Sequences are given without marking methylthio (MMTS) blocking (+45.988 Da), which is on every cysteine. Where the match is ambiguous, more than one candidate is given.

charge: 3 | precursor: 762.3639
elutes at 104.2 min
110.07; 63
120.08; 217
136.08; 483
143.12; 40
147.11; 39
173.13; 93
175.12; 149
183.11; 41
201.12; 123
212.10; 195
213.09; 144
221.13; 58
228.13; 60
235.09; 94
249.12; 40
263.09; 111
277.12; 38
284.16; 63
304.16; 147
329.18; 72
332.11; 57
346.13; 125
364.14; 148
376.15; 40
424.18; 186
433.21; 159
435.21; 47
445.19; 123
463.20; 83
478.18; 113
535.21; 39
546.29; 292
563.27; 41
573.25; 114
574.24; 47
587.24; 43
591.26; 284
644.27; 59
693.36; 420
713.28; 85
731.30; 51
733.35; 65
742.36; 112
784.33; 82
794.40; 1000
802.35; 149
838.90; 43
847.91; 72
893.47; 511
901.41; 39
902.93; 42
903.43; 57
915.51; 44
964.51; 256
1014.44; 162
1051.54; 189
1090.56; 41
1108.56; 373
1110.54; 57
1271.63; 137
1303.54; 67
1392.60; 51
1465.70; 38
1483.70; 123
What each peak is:
y1 175.12
y2 304.16
y3 433.21
y4 546.29
y5 693.36
y6 794.40
y7 893.47
y8 964.51
y9 1051.54
y10 1108.56
y11 1271.63
y13 1483.70
y13++ 742.36
y15++ 847.91
b2 263.09
b3 364.14
b4 463.20
b5 591.26
b7 802.35
b9 1014.44
b13 1392.60
y10-H2O 1090.56
y13-H2O 1465.70
y13-H2O++ 733.35
y15-H2O++ 838.90
y16-H2O++ 902.93
y16-NH3++ 903.43
b3-H2O 346.13
b4-H2O 445.19
b5-H2O 573.25
b12-H2O 1303.54
a2 235.09
a4 435.21
a5 563.27
internal TV-CO 173.13
internal TV-H2O 183.11
internal TV 201.12
internal PN 212.10
internal PD 213.09
internal TF-CO 221.13
internal VQ 228.13
internal TF 249.12
internal TVQ 329.18
internal PNPD 424.18
internal CTVQ 478.18
internal PNPDYG 644.27
F immonium 120.08
Y immonium 136.08
Proposed peptide: ICTVQPNPDYGSAVTFLEER (prob. 0.99)
Chemical formula: C99H153N25O33S2; Error: +8.5 ppm; Explained intensity: 90%; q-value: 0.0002; Measured neutral mass: 2284.070 Da; Order taken from the database: I1-C2, P6-N7, P8-D9

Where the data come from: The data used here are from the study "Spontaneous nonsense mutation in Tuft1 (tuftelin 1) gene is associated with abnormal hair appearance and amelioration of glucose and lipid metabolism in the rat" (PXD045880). Species: Rattus norvegicus. Sample details: strain: BXH6 recombinant inbred; material: liver; genotype: Tuft1 nonsense mutant. Digest: trypsin. Mass spectrometer: Orbitrap Exploris 480. Fragmentation method: HCD.